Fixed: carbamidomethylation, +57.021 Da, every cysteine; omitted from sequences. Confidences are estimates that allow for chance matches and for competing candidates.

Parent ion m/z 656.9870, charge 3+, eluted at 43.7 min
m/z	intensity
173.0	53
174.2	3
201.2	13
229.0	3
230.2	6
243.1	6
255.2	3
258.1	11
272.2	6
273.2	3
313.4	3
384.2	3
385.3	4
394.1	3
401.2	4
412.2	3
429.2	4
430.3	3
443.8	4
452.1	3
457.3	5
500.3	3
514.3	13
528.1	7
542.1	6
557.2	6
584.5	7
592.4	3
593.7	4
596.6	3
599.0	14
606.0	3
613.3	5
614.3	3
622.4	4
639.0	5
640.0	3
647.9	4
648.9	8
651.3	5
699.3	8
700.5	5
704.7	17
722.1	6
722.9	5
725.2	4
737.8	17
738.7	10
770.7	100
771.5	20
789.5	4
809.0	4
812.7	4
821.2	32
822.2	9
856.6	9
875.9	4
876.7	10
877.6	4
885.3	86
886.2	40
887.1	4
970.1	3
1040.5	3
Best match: SLGATPMDRPEDIEANPR
ID confidence: 99%
Modifications: none | Backbone bonds with an ion: 9 of 17 | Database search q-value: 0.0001 | Source protein: PhoX family phosphatase (KEC54_17180, A0AAX3W9Q7) | Protein positions: 413-430 | Organism: Methylorubrum extorquens
Assigned peaks:
y13++: 770.7
y16++: 885.3
a2+: 173.0
y14++: 821.2
y10++: 599.0
b2+: 201.2
b3+: 258.1
y15++: 856.6
y6+: 699.3
a3+: 230.2
y2+: 272.2
y4+: 457.3
y9+: 1040.5
b5-H2O+: 412.2

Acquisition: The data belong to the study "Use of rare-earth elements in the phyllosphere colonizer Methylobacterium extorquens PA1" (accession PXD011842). The sample comes from Methylorubrum extorquens PA1. The sample: strain: PA1; material: bacterial cells; setting: in planta (Arabidopsis thaliana phyllosphere). The proteins underwent trypsin digestion. Instrument: Orbitrap Fusion; fragmentation: HCD. MS2 resolution: low (0.5 m/z tolerance).